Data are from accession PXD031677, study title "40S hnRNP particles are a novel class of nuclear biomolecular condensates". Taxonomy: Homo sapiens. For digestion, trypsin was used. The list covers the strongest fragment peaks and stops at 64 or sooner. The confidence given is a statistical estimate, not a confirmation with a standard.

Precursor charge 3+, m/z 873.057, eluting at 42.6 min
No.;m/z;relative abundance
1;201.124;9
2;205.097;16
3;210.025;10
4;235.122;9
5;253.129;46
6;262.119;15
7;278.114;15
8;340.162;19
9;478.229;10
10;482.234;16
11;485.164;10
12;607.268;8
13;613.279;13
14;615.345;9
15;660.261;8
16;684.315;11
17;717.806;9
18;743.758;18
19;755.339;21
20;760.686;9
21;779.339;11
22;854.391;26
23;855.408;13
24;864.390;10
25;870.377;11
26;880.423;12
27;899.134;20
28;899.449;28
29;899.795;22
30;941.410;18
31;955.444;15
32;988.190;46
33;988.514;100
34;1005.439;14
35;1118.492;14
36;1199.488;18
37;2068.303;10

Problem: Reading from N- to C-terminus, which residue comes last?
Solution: H, that is, histidine.

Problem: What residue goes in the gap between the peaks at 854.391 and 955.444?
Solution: The spacing of 101.053 matches threonine (T), whose residue mass is 101.048.

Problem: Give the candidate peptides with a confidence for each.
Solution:
#1 SRC(cam)FGFVTYSNVEEADAAMAASPH, 0.99

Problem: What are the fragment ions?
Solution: 253.129 (y2), 340.162 (y3), 482.234 (y5), 613.279 (y6), 684.315 (y7), 870.377 (y9), 941.410 (y10), 1199.488 (y12), 1005.439 (y19^2), 755.339 (b6), 854.391 (b7), 955.444 (b8), 478.229 (b8^2), 1118.492 (b9)